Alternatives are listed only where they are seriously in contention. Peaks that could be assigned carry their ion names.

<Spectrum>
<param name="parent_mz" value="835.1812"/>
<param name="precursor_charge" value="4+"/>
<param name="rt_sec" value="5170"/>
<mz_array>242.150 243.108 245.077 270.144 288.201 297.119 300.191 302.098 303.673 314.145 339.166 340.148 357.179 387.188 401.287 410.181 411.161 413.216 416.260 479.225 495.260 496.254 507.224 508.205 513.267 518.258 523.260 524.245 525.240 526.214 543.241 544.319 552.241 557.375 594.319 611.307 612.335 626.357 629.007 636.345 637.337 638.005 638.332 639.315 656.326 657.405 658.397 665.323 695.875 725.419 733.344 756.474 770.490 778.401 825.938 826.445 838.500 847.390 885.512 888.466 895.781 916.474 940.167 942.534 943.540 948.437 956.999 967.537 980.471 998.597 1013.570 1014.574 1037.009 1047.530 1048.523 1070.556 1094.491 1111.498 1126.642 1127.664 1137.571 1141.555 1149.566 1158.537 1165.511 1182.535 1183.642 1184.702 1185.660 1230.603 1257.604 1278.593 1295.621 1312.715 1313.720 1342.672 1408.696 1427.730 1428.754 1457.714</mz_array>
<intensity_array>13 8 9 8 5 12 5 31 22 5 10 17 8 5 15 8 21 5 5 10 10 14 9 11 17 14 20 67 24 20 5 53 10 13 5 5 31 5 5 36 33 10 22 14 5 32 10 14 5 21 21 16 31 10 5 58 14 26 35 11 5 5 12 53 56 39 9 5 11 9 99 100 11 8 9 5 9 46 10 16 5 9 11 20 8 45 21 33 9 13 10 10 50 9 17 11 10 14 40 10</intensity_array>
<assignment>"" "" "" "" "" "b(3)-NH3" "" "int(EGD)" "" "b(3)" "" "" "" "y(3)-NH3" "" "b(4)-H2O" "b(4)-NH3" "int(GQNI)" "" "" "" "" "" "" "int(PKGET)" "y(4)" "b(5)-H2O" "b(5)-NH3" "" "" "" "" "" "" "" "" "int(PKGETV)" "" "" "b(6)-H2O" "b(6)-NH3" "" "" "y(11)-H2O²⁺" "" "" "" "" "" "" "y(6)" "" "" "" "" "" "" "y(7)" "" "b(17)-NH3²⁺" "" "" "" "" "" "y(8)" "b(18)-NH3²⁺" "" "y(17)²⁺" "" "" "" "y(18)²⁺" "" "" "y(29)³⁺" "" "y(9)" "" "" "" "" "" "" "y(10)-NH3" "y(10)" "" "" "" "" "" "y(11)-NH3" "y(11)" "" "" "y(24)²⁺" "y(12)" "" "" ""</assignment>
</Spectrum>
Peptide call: QGQNIIPKGETVLLEGDHILAYTNSQNQEK (fairly high)
Precursor error: +0.2 ppm | Taxon: Streptococcus mutans | Stretches of unproven order: G2-Q3, N4-I6, P7-V12, L14-H18, S25-Q26, N27-K30
Likely also present: QLDEGIAGDNVGVLLR, charge 2, m/z 834.95; its peaks: b(2) 242.15, y(2) 288.20, b(3) 357.18, y(3) 401.29, b(5) 543.24, y(5) 557.38, b(6) 656.33, y(7) 770.49, y(8) 885.51, y(9) 942.53, y(10) 1013.57, y(13) 1312.72

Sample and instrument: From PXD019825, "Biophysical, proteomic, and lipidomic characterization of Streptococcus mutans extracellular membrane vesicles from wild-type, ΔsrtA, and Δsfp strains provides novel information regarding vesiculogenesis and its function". Source species: Streptococcus mutans serotype C. Protease for the digest: trypsin. Mass spectrometer used: Q Exactive HF.